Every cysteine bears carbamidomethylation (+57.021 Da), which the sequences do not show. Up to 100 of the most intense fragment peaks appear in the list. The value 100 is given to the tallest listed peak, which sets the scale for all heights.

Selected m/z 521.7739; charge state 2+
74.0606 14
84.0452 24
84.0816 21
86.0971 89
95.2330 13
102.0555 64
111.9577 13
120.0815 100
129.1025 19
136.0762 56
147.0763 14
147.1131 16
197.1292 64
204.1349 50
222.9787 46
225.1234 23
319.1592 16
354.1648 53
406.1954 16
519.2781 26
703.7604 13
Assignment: [-17.0265]-QLEAVLSDGK
Match confidence: 99%
Elemental formula: C45H75N11O17; Matched intensity: 64%; Cleavages seen: 7 of 9; Protein match: RNB domain-containing protein (SMACR_07544, A0A8S8ZWR5); Location: 1063-1072; Species: Sordaria macrospora
Labelled peaks: 84.05 [a1], 84.08 [imm K-NH3], 86.10 [imm L/I], 102.06 [imm E], 129.10 [y1-H2O], 147.11 [y1], 197.13 [a2], 204.13 [y2], 225.12 [b2], 319.16 [y3], 354.16 [b3], 406.20 [y4], 519.28 [y5]

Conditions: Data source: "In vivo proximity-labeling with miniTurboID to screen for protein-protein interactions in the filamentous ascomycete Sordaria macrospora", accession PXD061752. The biological source of the sample is Sordaria macrospora. Mycelium grown 3 days in BMM, biotin pulse; lysis, Strep-Tactin affinity capture of biotinylated proteins, SDS-PAGE, in-gel trypsin digestion, C18 StageTips; nanoLC C18 on Q Exactive HF, data-dependent top10 HCD; MaxQuant LFQ. Sample conditions: material: mycelium, biotin affinity-enriched proteins; medium: Biomalt maize medium. The digestion used trypsin. Instrument of acquisition: Q Exactive HF. These are deconvoluted peaks, so an ion of higher charge, the precursor included, can appear at its 1+ m/z.